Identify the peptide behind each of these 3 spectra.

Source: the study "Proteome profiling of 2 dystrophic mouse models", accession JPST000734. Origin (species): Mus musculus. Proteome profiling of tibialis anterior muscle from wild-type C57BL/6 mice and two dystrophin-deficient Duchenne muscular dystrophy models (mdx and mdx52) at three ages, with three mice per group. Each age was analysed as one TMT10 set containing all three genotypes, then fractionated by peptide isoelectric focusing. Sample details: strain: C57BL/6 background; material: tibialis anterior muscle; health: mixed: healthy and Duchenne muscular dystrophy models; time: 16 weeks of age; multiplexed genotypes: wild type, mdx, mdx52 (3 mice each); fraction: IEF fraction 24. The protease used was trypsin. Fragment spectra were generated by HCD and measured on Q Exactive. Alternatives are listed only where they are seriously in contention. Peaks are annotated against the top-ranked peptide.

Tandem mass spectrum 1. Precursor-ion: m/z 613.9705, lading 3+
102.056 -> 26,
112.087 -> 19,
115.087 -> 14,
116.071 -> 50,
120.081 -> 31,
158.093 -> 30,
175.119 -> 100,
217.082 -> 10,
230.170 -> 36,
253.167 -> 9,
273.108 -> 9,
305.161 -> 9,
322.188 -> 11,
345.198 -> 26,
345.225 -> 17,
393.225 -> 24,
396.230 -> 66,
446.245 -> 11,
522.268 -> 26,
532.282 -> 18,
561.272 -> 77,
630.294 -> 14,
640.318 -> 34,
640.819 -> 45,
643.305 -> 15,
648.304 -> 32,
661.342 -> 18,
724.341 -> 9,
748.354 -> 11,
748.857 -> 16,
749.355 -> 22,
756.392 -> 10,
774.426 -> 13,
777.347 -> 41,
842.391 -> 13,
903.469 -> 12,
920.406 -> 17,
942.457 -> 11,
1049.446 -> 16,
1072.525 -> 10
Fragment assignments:
imm E	102.06
imm R-17	112.09
imm F	120.08
y1-17	158.09
y1	175.12
internal TD	217.08
tag ion	230.17
internal EE[Methyl]	273.11
y2-17	305.16
y2	322.19
b1	345.20
y3	393.23
y6(2+)	396.23
b2	446.25
y4	522.27
y8(2+)	532.28
b3	561.27
b4-18	630.29
y10(2+)	640.32
y10(2+)+i	640.82
b4	648.30
y5-17	661.34
b10(2+)	724.34
y12(2+)	748.35
y12(2+)+i	748.86
a5	749.36
y6-17	774.43
b5	777.35
y7-17	903.47
b6	920.41
b7	1049.45
Ranked matches:
1) [TMT6plex]-DTDSEE[Methyl]EIREAFR (high)
Modified residues: a TMT 6/10/11-plex tag on the N-terminus and methylation on E6 | Molecular formula: C74[13C]4H123N20[15N]O30 | Error: +2.6 ppm | Neutral mass: 1838.890 Da | Order not shown by the fragments: I8-R9

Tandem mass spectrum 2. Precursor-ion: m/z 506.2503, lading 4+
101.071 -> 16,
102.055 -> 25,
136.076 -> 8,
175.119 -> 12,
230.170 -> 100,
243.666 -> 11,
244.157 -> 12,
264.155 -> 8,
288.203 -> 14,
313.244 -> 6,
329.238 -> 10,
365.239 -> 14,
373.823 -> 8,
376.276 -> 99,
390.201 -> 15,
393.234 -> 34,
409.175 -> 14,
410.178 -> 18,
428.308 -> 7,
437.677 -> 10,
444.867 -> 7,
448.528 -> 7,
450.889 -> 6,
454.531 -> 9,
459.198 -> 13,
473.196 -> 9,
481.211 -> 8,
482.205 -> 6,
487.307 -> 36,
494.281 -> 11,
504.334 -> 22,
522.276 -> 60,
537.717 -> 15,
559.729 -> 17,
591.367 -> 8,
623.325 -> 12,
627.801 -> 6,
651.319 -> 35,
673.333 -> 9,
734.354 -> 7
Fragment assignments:
imm Q	101.07
imm E	102.06
imm Y	136.08
tag ion	230.17
y2-17(2+)	244.16
a1	365.24
y1	376.28
b1	393.23
y2-17	487.31
a2	494.28
y2	504.33
b2	522.28
y3	591.37
a3	623.33
b3	651.32
b4-18	734.35
Ranked matches:
1) [TMT6plex]-YEETQAELEASQK[TMT6plex] plus a calcium ion in place of two protons (+37.947 Da), site not determined (high)
Neutral mass: 2020.972 Da

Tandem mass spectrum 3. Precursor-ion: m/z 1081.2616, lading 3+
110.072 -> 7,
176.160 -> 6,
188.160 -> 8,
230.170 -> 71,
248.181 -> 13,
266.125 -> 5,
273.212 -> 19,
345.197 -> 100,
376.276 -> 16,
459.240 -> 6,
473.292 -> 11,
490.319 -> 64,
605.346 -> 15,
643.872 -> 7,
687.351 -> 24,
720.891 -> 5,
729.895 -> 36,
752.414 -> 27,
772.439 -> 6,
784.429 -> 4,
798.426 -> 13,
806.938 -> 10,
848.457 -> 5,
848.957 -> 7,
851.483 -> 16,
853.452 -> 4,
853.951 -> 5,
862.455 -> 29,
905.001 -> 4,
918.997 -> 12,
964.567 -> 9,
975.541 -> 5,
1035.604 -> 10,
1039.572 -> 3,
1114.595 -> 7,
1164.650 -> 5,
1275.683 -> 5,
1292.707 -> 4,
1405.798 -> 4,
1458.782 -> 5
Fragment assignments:
imm H	110.07
tag ion	230.17
internal HQ	266.13
b1	345.20
y1	376.28
b2	459.24
y2-17	473.29
y2	490.32
y3	605.35
b7(2+)	643.87
b4	687.35
b9-18(2+)	720.89
b9(2+)	729.90
y4	752.41
b10(2+)	798.43
y5	851.48
b11-18(2+)	853.45
b11-18(2+)+i	853.95
b11(2+)	862.46
b12(2+)	919.00
y6	964.57
b13(2+)	975.54
y7	1035.60
b14(2+)	1039.57
y8	1164.65
y9-17	1275.68
y9	1292.71
y10	1405.80
b9	1458.78
Ranked matches:
1) [TMT6plex]-N[Deamidated]NIDK[TMT6plex]LEGDHQLIQEALVFDNK[TMT6plex] (high)
Modified residues: a TMT 6/10/11-plex tag on the N-terminus, deamidation on N1, a TMT 6/10/11-plex tag on K5 and a TMT 6/10/11-plex tag on K22 | Molecular formula: C135[13C]12H236N33[15N]3O45 | Error: +0.9 ppm | Neutral mass: 3240.763 Da | Order not shown by the fragments: I3-D4, K5-E7, G8-D9